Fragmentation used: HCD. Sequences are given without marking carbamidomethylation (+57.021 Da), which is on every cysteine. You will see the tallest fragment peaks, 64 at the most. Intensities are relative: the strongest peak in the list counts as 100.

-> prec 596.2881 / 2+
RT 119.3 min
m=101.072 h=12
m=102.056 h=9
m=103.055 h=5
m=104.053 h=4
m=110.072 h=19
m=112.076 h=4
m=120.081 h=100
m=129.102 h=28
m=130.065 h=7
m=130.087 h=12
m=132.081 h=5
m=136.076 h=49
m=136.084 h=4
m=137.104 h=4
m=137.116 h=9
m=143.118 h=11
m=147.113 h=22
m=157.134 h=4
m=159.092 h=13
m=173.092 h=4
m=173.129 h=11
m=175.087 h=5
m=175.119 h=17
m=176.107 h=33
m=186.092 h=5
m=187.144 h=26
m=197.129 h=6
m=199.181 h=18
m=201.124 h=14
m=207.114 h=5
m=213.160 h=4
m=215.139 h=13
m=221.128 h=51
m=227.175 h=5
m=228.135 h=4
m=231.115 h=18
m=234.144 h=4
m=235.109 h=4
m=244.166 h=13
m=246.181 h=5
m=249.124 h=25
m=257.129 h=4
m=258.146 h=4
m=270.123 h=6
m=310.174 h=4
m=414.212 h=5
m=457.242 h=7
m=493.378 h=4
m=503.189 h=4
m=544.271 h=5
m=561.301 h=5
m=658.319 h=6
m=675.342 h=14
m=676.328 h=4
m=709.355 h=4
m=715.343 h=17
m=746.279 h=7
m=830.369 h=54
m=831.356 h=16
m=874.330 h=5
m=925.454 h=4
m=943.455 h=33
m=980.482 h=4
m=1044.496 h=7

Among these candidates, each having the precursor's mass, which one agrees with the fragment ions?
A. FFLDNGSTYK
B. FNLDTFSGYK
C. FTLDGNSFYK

Which one? C, FTLDGNSFYK.

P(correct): 0.99
Assigned peaks: y1 +K at 147.113, y2 +Y at 310.174, y3 +F at 457.242, y4 +S at 544.271, y5 +N at 658.319, y6 +G at 715.343, y7 +D at 830.369, y8 +L at 943.455, y9 +T at 1044.496, b2 +FT at 249.124, y1-H2O at 129.102, y1-NH3 at 130.087, y8-H2O at 925.454, b2-H2O at 231.115, a2 at 221.128, int(TL-CO) at 187.144, int(TL-H2O) at 197.129, int(SF-CO) at 207.114, int(TL) at 215.139, int(SF) at 235.109, F immonium at 120.081, Y immonium at 136.076